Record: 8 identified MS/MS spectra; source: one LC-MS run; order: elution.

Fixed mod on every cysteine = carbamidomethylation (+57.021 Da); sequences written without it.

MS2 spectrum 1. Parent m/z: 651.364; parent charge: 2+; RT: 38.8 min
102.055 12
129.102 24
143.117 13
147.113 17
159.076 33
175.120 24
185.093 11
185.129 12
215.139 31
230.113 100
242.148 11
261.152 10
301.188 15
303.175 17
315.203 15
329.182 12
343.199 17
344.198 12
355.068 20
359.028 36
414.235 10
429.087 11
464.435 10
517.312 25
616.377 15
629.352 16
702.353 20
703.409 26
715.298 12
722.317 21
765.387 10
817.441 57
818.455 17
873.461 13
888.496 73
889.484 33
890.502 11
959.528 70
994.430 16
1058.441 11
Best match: TGALAANSVTIQR (confident)
Explained intensity: 58%
Fragment ions:
175.120  y1
303.175  y2
517.312  y4
616.377  y5
703.409  y6
817.441  y7
888.496  y8
959.528  y9
159.076  b2
230.113  b3
343.199  b4
414.235  b5
315.203  a4
185.129  internal AL
215.139  internal TI
242.148  internal IQ

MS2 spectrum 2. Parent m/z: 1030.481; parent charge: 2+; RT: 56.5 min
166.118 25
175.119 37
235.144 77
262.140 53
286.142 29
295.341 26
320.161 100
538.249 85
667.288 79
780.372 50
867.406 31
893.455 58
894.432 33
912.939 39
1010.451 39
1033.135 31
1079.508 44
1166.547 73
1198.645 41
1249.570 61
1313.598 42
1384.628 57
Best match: VYGLDQAM[Oxidation]SGELLEFEDK (confident)
Explained intensity: 65%
Fragment ions:
262.140  y2
538.249  y4
667.288  y5
780.372  y6
893.455  y7
1079.508  y9
1166.547  y10
1313.598  y11
1384.628  y12
320.161  b3
235.144  a2

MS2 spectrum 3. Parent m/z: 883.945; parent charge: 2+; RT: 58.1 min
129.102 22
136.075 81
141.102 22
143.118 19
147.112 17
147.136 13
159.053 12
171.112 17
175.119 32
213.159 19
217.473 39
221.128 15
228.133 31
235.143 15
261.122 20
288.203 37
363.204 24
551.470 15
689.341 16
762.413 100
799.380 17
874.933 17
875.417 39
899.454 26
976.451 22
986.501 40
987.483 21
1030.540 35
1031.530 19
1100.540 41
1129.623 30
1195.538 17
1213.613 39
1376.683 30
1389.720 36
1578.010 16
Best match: AVGYYLNSHPELFTR (confident)
Explained intensity: 51%
Fragment ions:
175.119  y1
762.413  y6
899.454  y7
986.501  y8
1100.540  y9
1213.613  y10
1376.683  y11
171.112  b2
228.133  b3
143.118  a2
874.933  prec-H2O^2+
875.417  prec-NH3^2+
136.075  imm(Y)

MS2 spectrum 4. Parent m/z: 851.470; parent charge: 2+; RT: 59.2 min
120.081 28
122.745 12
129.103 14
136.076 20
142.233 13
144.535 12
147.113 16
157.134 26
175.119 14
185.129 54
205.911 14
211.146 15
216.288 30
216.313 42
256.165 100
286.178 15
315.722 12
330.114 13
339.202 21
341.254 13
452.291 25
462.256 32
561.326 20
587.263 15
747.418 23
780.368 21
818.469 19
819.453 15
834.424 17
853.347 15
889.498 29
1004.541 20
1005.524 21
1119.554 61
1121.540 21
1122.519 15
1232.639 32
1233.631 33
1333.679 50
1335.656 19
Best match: LAALTLDDAASVVDTVK (confident)
Explained intensity: 58%
Fragment ions:
147.113  y1
462.256  y4
561.326  y5
747.418  y7
818.469  y8
889.498  y9
1004.541  y10
1119.554  y11
1232.639  y12
1333.679  y13
185.129  b2
256.165  b3
129.103  y1-H2O
452.291  b5-H2O
157.134  a2
286.178  internal ALT
1233.631  y12 M+1

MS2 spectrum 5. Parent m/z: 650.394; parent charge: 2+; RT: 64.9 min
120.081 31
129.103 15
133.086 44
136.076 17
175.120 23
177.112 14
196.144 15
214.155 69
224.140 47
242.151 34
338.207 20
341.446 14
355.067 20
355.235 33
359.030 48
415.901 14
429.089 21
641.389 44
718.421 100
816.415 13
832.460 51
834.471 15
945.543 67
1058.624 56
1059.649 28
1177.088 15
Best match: QLILNPVSLFR (confident)
Explained intensity: 66%
Fragment ions:
175.120  y1
718.421  y6
832.460  y7
945.543  y8
1058.624  y9
242.151  b2
355.235  b3
224.140  b2-H2O
338.207  b3-NH3
214.155  a2
641.389  prec-H2O^2+
120.081  imm(F)

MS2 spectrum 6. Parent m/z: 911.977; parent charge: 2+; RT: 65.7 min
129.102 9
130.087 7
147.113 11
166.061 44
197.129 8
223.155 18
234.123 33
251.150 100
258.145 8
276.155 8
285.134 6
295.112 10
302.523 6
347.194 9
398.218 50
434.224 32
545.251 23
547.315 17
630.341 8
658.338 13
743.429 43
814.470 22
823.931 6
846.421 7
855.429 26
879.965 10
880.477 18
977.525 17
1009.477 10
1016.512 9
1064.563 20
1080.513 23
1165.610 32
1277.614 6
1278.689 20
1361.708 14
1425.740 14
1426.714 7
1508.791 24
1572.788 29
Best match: IHFM[Oxidation]LTSYAPVISAEK (confident)
Explained intensity: 80%
Fragment ions:
147.113  y1
276.155  y2
347.194  y3
434.224  y4
547.315  y5
743.429  y7
814.470  y8
977.525  y9
1064.563  y10
1165.610  y11
1278.689  y12
1425.740  y13
1572.788  y14
855.429  y15^2+
251.150  b2
398.218  b3
545.251  b4
658.338  b5
846.421  b7
1009.477  b8
1080.513  b9
129.102  y1-H2O
130.087  y1-NH3
258.145  y2-H2O
1508.791  y14-CH4SO
223.155  a2
630.341  a5
197.129  internal PV
285.134  internal HF
295.112  internal FM[Oxidation]

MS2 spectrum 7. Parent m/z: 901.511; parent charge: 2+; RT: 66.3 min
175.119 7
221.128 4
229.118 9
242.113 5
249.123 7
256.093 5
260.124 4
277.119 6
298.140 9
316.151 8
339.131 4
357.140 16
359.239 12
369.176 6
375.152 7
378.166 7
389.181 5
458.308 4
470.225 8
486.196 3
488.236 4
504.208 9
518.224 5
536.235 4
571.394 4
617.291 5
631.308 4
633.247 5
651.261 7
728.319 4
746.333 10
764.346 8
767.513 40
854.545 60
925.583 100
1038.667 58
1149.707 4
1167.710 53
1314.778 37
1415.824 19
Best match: IDSATFEIASPVLVALR (confident)
Explained intensity: 88%
Fragment ions:
175.119  y1
359.239  y3
458.308  y4
571.394  y5
767.513  y7
854.545  y8
925.583  y9
1038.667  y10
1167.710  y11
1314.778  y12
1415.824  y13
229.118  b2
316.151  b3
488.236  b5
764.346  b7
1149.707  y11-H2O
298.140  b3-H2O
369.176  b4-H2O
470.225  b5-H2O
617.291  b6-H2O
746.333  b7-H2O
221.128  internal TF-CO
242.113  internal SAT-H2O
249.123  internal TF
260.124  internal SAT
277.119  internal FE
375.152  internal DSAT
378.166  internal TFE

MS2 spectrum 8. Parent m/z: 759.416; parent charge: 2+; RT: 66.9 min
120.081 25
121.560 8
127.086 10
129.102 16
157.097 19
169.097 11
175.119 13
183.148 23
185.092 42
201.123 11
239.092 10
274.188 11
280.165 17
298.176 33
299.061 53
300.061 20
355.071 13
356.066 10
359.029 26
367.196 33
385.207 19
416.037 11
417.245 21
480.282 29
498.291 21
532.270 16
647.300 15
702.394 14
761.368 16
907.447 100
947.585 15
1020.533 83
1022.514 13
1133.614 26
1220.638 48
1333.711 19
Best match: SPLSLIFIDDIER (confident)
Explained intensity: 66%
Fragment ions:
175.119  y1
417.245  y3
532.270  y4
647.300  y5
907.447  y7
1020.533  y8
1133.614  y9
1220.638  y10
185.092  b2
298.176  b3
385.207  b4
498.291  b5
280.165  b3-H2O
367.196  b4-H2O
480.282  b5-H2O
157.097  a2
201.123  internal LS
120.081  imm(F)

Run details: The sample originates from Craspedostauros australis. Proteomic characterization of frustule associated components (FACs) from the fouling diatom Craspedostauros australis, to identify the polypeptide (caFAP1) that forms the cell wall coating. Anion-exchange purified FACs were analysed as gel bands, and the whole urea/DTT cell wall extract was analysed in gel pieces. The sample: material: frustule (cell wall) extract. Proteins were cut into peptides with trypsin. Source instrument: Q Exactive HF.